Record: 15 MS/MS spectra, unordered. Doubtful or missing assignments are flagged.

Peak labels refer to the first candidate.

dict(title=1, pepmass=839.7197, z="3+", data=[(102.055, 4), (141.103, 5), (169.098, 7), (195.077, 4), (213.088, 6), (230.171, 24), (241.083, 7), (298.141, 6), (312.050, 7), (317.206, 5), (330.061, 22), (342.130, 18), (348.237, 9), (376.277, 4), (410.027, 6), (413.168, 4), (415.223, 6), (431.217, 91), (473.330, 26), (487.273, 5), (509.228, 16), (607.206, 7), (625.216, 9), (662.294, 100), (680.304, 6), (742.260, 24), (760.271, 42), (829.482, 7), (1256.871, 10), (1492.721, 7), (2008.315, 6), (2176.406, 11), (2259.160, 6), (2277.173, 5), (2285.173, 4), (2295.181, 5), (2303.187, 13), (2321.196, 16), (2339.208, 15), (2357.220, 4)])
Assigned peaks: {"intact tag": 230.171, "b1": 317.206, "y1": 376.277, "y2": 473.330, "b3-H2O": 487.273, "y5": 829.482}
Candidate: (+229.16)-STSGPRPGC(+57.02)QPS(+79.97)S(+79.97)PC(+57.02)VPK(+229.16) (long shot, 20%); (+229.16)-STS(+79.97)GPRPGC(+57.02)QPSS(+79.97)PC(+57.02)VPK(+229.16) (long shot, 15%); (+229.16)-ST(+79.97)SGPRPGC(+57.02)QPSS(+79.97)PC(+57.02)VPK(+229.16) (long shot, 10%); (+229.16)-STS(+79.97)GPRPGC(+57.02)QPS(+79.97)SPC(+57.02)VPK(+229.16) (long shot, 5%); something else (toss-up, 50%)
The fragments leave the site open.

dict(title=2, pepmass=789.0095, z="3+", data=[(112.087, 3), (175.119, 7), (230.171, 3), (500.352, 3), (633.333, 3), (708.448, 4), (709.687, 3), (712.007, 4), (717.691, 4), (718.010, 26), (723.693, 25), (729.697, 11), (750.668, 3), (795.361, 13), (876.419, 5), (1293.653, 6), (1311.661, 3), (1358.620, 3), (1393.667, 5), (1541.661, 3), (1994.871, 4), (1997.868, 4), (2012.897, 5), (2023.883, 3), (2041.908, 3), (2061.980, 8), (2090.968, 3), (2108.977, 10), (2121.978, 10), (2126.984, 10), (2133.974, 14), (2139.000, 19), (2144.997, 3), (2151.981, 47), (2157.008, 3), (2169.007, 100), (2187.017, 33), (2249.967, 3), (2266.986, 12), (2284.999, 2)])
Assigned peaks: {"R-NH3 immonium": 112.087, "y1": 175.119, "intact tag": 230.171, "y6": 633.333, "b4-H3PO4": 708.448, "y8": 876.419}
Candidate: (+229.16)-RRPS(+79.97)GSEQS(+79.97)DNESVQSGR (long shot, 20%); (+229.16)-RRPSGS(+79.97)EQS(+79.97)DNESVQSGR (long shot, 20%); (+229.16)-RRPS(+79.97)GS(+79.97)EQSDNESVQSGR (long shot, 15%); something else (toss-up, 45%)
The fragments leave the site open.

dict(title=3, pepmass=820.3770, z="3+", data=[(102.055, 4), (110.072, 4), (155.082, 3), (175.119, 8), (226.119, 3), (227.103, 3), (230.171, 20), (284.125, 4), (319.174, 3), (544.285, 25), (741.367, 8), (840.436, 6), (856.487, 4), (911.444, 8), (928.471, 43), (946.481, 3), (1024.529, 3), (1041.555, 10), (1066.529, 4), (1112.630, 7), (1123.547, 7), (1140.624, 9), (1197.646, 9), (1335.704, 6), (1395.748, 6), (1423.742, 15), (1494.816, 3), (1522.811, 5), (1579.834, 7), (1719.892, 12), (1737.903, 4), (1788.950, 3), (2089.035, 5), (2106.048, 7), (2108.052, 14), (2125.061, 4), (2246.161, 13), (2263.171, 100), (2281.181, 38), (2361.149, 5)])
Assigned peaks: {"E immonium": 102.055, "y1": 175.119, "intact tag": 230.171, "int(GPE)": 284.125, "y3": 319.174, "y5": 544.285, "y8-H3PO4": 741.367, "y9-H3PO4": 840.436, "b7-H3PO4": 928.471, "b8-H3PO4": 1041.555, "y11-H3PO4": 1066.529, "y12-H3PO4": 1123.547, "b9-H3PO4": 1140.624, "b10-H3PO4": 1197.646, "y14-H3PO4": 1335.704, "b12-H3PO4": 1423.742, "b13-H3PO4": 1522.811, "b14-H3PO4": 1579.834}
Candidate: (+229.16)-S(+79.97)AASREDLVGPEVGAS(+79.97)PQSGR (likely, 75%); (+229.16)-SAAS(+79.97)REDLVGPEVGAS(+79.97)PQSGR (long shot, 25%)
The fragments leave the site open.
Protein match: Ras-specific guanine nucleotide-releasing factor RalGPS2 (RALGPS2, Q86X27)

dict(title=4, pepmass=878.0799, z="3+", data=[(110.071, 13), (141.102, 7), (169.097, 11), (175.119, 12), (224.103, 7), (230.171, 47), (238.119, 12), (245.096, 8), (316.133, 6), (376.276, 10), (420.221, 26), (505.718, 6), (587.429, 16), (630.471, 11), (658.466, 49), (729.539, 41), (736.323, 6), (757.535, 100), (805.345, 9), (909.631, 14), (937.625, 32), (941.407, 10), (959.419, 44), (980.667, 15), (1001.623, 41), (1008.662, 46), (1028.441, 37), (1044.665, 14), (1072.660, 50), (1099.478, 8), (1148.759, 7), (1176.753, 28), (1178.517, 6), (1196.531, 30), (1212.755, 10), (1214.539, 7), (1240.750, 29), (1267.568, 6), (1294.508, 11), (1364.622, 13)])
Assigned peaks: {"int(AP-CO)": 141.102, "int(AP)": 169.097, "y1": 175.119, "intact tag": 230.171, "int(PM(+15.99))": 245.096, "int(PM(+15.99)A)": 316.133, "y4": 420.221, "b1": 587.429, "a2": 630.471, "b2": 658.466, "a3": 729.539, "y7": 736.323, "b3": 757.535, "y8-H3PO4": 805.345, "b5-CH4SO": 937.625, "y10-H3PO4": 959.419, "b5": 1001.623, "b6-CH4SO": 1008.662, "a6": 1044.665, "b6": 1072.660, "b8-CH4SO": 1176.753, "a8": 1212.755, "b8": 1240.750, "y13-H3PO4": 1294.508}
Candidate: (+229.16)-K(+229.16)AVPM(+15.99)APAPAS(+79.97)PGS(+79.97)SNDSSAR (very likely, 90%); (+229.16)-K(+229.16)AVPM(+15.99)APAPAS(+79.97)PGSS(+79.97)NDSSAR (long shot, 10%)
The fragments leave the site open.
Explained intensity: 76%; Protein match: Microtubule-associated protein 1S (MAP1S, Q66K74)

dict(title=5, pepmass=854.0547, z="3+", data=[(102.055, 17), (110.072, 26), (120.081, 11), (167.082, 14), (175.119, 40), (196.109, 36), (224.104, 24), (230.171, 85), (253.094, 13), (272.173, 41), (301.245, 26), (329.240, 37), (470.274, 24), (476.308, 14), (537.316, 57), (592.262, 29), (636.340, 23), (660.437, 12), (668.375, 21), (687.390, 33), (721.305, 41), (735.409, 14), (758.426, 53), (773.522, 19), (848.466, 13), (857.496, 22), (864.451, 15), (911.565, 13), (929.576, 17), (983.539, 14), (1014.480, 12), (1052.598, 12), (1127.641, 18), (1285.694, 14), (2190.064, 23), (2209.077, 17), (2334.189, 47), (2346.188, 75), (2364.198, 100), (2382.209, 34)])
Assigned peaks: {"E immonium": 102.055, "F immonium": 120.081, "y1": 175.119, "intact tag": 230.171, "a1": 301.245, "b1": 329.240, "b2": 476.308, "b3": 636.340, "y3": 660.437, "b4": 735.409, "y4": 773.522, "b5": 864.451, "y6-H3PO4": 929.576}
Candidate: (+229.16)-VFC(+57.02)VEEEDS(+79.97)ESS(+79.97)LQK(+229.16)R (likely, 70%); (+229.16)-VFC(+57.02)VEEEDS(+79.97)ES(+79.97)SLQK(+229.16)R (long shot, 30%)
The fragments leave the site open.
Protein match: Ribosomal RNA processing protein 1 homolog B (RRP1B, Q14684)

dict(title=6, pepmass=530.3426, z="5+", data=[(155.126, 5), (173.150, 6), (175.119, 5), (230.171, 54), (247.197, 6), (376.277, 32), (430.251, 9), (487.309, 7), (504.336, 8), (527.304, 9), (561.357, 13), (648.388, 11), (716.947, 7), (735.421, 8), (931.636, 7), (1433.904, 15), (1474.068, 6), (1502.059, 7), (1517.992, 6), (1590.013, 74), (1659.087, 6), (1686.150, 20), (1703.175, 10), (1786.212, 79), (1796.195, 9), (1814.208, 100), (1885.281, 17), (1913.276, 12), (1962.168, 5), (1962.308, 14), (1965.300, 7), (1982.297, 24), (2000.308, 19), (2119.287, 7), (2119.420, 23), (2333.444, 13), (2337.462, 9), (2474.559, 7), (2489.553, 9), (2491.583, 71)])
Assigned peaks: {"intact tag": 230.171, "y1": 376.277, "y2-NH3": 487.309, "y2": 504.336, "y3": 561.357, "y4": 648.388, "y5": 735.421, "a5": 1474.068, "b5": 1502.059, "b7": 1686.150, "a8": 1786.212, "b8-H2O": 1796.195, "b8": 1814.208, "a9": 1885.281, "b9": 1913.276, "b10-H2O": 1982.297, "b10": 2000.308}
Candidate: (+229.16)-K(+229.16)K(+229.16)LSK(+229.16)PSQVSSGQK(+229.16) (near certain, 99%)
Explained intensity: 56%; Protein match: Ribosome biogenesis protein BMS1 homolog (BMS1, Q14692)

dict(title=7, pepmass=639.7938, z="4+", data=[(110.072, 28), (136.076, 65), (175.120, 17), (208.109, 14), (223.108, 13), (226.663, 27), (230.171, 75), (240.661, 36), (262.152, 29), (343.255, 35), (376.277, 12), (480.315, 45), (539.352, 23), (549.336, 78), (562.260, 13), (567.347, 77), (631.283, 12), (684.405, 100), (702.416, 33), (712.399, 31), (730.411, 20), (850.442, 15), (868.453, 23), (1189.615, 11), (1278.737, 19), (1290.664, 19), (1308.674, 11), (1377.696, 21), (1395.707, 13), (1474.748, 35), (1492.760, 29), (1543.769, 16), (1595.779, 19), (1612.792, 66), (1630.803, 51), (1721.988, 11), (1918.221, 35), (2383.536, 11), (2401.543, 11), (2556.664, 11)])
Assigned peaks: {"H immonium": 110.072, "Y immonium": 136.076, "y1": 175.120, "intact tag": 230.171, "b2++": 240.661, "y2": 262.152, "b1": 343.255, "b2": 480.315, "a3": 539.352, "b3-H2O": 549.336, "y6": 562.260, "b3": 567.347, "y7-H3PO4": 631.283, "a4": 702.416, "b4-H2O": 712.399, "b4": 730.411, "y10-H3PO4": 1189.615, "y11-H3PO4": 1290.664, "y12-H3PO4": 1377.696, "y13-H3PO4": 1474.748}
Candidate: (+229.16)-LHSYSS(+79.97)PSTK(+229.16)NSS(+79.97)GGGESR (toss-up, 55%); (+229.16)-LHSYS(+79.97)S(+79.97)PSTK(+229.16)NSSGGGESR (long shot, 20%); (+229.16)-LHSYSS(+79.97)PSTK(+229.16)NS(+79.97)SGGGESR (long shot, 10%); (+229.16)-LHSYS(+79.97)SPSTK(+229.16)NSS(+79.97)GGGESR (long shot, 10%)
The fragments leave the site open.
Protein match: RNA-binding protein 15 (RBM15, Q96T37)

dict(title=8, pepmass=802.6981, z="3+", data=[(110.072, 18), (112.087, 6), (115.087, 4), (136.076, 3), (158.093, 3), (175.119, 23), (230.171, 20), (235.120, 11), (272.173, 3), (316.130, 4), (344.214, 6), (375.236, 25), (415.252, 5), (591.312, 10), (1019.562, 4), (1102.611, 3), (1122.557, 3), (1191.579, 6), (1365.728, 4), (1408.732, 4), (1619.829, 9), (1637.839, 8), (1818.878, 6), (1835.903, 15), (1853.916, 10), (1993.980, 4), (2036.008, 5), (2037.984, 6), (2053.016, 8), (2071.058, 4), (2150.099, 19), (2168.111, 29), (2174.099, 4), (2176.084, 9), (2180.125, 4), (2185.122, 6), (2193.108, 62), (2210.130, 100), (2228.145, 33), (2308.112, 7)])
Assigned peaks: {"H immonium": 110.072, "R-NH3 immonium": 112.087, "Y immonium": 136.076, "y1-NH3": 158.093, "y1": 175.119, "intact tag": 230.171, "b1": 344.214, "y3": 375.236, "b2": 415.252, "y5": 591.312, "b7-H3PO4": 1019.562, "y9": 1122.557, "y10-H3PO4": 1191.579}
Candidate: (+229.16)-NAHS(+79.97)RLES(+79.97)YRPDTDLSR (near certain, 98%)
Explained intensity: 26%; Protein match: Cyclin-Y (CCNY, Q8ND76)

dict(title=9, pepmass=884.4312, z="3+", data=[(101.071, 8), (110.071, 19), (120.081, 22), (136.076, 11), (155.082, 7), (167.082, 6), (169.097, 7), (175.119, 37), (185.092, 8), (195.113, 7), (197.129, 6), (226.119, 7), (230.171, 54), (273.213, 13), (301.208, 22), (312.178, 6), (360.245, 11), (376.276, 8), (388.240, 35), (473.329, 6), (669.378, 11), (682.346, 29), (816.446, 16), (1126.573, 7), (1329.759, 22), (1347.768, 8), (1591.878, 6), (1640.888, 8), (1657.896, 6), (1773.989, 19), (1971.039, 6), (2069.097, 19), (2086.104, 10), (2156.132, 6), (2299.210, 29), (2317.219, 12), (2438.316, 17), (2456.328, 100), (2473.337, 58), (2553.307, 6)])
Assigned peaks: {"H immonium": 110.071, "F immonium": 120.081, "y1": 175.119, "intact tag": 230.171, "a1": 273.213, "b1": 301.208, "y2": 312.178, "a2": 360.245, "b2": 388.240, "b5": 669.378, "y5": 682.346, "b6": 816.446, "b10-H3PO4": 1126.573, "y11-H3PO4": 1329.759, "b14-H3PO4": 1591.878}
Candidate: (+229.16)-ASPPSFPSGS(+79.97)PVLRLS(+79.97)PC(+57.02)LHR (likely, 75%); (+229.16)-ASPPSFPS(+79.97)GSPVLRLS(+79.97)PC(+57.02)LHR (long shot, 15%)
The fragments leave the site open.
Protein match: Protein FAM117A (FAM117A, Q9C073)

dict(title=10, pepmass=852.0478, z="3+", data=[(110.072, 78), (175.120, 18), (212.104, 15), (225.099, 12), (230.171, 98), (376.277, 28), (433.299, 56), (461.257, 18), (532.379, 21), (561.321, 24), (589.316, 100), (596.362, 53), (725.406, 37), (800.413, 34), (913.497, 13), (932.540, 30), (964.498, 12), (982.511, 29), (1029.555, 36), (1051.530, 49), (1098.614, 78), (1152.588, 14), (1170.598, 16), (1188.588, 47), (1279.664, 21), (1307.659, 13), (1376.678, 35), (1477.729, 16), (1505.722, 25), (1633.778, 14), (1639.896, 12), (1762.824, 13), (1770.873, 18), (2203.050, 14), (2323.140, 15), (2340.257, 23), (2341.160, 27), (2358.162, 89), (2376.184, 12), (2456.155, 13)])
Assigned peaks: {"H immonium": 110.072, "int(PN)": 212.104, "int(SH)": 225.099, "intact tag": 230.171, "y1": 376.277, "y2": 433.299, "b3": 461.257, "a4": 561.321, "b4": 589.316, "y3": 596.362, "y4": 725.406, "b6": 800.413, "b7": 913.497, "y6-H2O": 964.498, "y6": 982.511, "y7-H3PO4": 1051.530, "b10-H3PO4": 1170.598, "y8-H3PO4": 1188.588, "b11-H3PO4": 1307.659, "y10-H3PO4": 1376.678}
Candidate: (+229.16)-GSSQPNLS(+79.97)TSHS(+79.97)EQEYGK(+229.16) (very likely, 85%); (+229.16)-GSSQPNLST(+79.97)SHS(+79.97)EQEYGK(+229.16) (long shot, 10%)
The fragments leave the site open.
Explained intensity: 60%; Protein match: Epsin-2 (EPN2, O95208)

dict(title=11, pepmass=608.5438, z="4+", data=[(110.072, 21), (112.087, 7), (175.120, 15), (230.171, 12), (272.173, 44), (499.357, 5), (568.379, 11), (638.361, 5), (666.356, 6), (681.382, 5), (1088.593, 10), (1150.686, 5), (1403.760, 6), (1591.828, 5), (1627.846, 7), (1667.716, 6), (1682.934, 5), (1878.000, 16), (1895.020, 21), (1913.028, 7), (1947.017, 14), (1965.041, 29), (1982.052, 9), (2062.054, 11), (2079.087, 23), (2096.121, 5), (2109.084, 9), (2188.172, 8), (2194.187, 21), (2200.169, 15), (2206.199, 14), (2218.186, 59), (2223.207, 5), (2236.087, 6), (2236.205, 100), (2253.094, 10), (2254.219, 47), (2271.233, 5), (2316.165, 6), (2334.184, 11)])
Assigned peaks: {"R-NH3 immonium": 112.087, "y1": 175.120, "intact tag": 230.171, "y2": 272.173, "b4-H3PO4": 681.382, "b11-H3PO4": 1682.934, "b12": 1878.000, "b13-H3PO4": 1895.020}
Candidate: (+229.16)-ERPS(+79.97)SGEQK(+229.16)SRPDS(+79.97)PR (long shot, 30%); (+229.16)-ERPSSGEQK(+229.16)S(+79.97)RPDS(+79.97)PR (long shot, 30%); (+229.16)-ERPSS(+79.97)GEQK(+229.16)SRPDS(+79.97)PR (long shot, 25%); something else (long shot, 15%)
The fragments leave the site open.
Protein match: Nipped-B-like protein (NIPBL, Q6KC79)

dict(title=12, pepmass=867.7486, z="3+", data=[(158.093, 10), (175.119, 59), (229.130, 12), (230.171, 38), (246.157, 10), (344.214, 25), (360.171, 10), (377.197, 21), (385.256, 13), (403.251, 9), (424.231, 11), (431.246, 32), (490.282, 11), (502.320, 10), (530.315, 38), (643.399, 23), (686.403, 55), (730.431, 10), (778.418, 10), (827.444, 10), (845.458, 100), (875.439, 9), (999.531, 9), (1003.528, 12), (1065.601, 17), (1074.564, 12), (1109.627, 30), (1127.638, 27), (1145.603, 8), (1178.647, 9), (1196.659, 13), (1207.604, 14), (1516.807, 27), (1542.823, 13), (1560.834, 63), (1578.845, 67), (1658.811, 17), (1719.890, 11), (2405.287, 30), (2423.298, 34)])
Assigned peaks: {"y1-NH3": 158.093, "y1": 175.119, "y2-NH3": 229.130, "intact tag": 230.171, "y2": 246.157, "b1": 344.214, "y3-NH3": 360.171, "y3": 377.197, "a2": 403.251, "b2": 431.246, "y4": 490.282, "a3": 502.320, "b3": 530.315, "b4": 643.399, "y6": 686.403, "b5": 730.431, "b6-H2O": 827.444, "b6": 845.458, "b8": 999.531, "y10-H3PO4": 1109.627, "y10": 1207.604, "y15-H3PO4": 1658.811}
Candidate: (+229.16)-NSVLSDPGLDS(+79.97)PRTS(+79.97)PVIMAR (very likely, 85%); (+229.16)-NSVLSDPGLDS(+79.97)PRT(+79.97)SPVIMAR (long shot, 10%)
The fragments leave the site open.
Explained intensity: 59%; Protein match: Rho guanine nucleotide exchange factor 11 (ARHGEF11, O15085)

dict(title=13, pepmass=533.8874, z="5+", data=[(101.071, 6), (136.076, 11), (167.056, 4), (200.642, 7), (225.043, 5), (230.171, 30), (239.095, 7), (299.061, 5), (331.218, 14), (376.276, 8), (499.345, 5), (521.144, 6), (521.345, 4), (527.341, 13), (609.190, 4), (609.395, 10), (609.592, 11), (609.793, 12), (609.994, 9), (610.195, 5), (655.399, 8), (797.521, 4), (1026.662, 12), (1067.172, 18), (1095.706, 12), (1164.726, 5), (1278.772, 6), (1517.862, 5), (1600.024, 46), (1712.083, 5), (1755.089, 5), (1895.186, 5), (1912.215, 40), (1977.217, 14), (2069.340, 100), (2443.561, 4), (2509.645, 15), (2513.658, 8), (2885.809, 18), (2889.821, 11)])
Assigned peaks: {"Q immonium": 101.071, "Y immonium": 136.076, "intact tag": 230.171, "b1": 331.218, "y1": 376.276, "a3": 499.345, "b3": 527.341, "b4": 655.399, "y5": 1095.706, "y6-H3PO4": 1164.726, "y7-H3PO4": 1278.772}
Candidate: (+229.16)-TPVQYSQQQNS(+79.97)PQK(+229.16)HK(+229.16) (very likely, 85%); something else (long shot, 15%)
Explained intensity: 23%; Protein match: Proliferation marker protein Ki-67 (MKI67, P46013)

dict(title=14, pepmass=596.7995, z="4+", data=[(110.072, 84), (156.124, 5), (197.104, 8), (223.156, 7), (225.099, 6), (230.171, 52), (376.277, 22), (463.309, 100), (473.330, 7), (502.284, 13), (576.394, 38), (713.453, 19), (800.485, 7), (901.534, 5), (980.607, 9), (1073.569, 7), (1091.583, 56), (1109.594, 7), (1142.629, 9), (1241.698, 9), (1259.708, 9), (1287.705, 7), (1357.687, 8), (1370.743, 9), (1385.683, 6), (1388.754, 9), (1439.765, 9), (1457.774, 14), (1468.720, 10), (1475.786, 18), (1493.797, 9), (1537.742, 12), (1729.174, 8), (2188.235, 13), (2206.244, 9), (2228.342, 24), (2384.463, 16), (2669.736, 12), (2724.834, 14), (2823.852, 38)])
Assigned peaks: {"H immonium": 110.072, "int(SH-CO)": 197.104, "y2-H2O++": 223.156, "int(SH)": 225.099, "intact tag": 230.171, "y1": 376.277, "y2": 463.309, "b3": 502.284, "y3": 576.394, "y4": 713.453, "y5": 800.485, "y6": 901.534, "b11-H3PO4": 1385.683}
Candidate: (+229.16)-SANPT(+79.97)RPSS(+79.97)PVTSHISK(+229.16) (toss-up, 40%); (+229.16)-SANPTRPS(+79.97)S(+79.97)PVTSHISK(+229.16) (long shot, 35%); (+229.16)-SANPT(+79.97)RPS(+79.97)SPVTSHISK(+229.16) (long shot, 10%); something else (long shot, 15%)
The fragments leave the site open.
Protein match: Ubiquitin carboxyl-terminal hydrolase BAP1 (BAP1, Q92560)

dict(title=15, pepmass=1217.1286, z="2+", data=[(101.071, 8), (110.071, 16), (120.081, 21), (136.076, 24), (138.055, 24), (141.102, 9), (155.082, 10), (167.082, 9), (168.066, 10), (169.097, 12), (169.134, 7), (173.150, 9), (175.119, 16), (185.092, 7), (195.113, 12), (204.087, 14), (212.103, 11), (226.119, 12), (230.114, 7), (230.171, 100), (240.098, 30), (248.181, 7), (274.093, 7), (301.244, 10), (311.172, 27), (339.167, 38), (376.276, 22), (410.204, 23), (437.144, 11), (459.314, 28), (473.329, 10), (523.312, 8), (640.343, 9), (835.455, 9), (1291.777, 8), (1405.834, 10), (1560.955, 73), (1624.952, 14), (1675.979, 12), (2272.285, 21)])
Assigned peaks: {"F immonium": 120.081, "intact tag": 230.171, "b3-H3PO4": 240.098, "b4-H3PO4": 339.167, "y1": 376.276, "b5-H3PO4": 410.204, "b4": 437.144, "y2-CH4SO": 459.314, "y2": 523.312, "y5-CH4SO": 835.455, "y7-CH4SO": 1291.777, "y10-CH4SO": 1560.955, "y10": 1624.952, "y11-CH4SO": 1675.979}
Candidate: (+42.01)-AS(+79.97)GVAVSDGVIK(+229.16)VFNDM(+15.99)K(+229.16) (very likely, 90%)
Explained intensity: 56%; Protein match: Cofilin-1 (CFL1, P23528)

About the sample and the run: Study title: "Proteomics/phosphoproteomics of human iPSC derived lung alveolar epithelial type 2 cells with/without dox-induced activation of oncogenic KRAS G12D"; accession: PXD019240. The material is from Homo sapiens. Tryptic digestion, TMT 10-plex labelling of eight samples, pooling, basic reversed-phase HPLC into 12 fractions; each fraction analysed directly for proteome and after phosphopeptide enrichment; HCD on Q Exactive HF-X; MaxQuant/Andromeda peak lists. Digest: trypsin. MS instrument: Q Exactive HF-X. These are deconvoluted peaks, so an ion of higher charge, the precursor included, can appear at its 1+ m/z.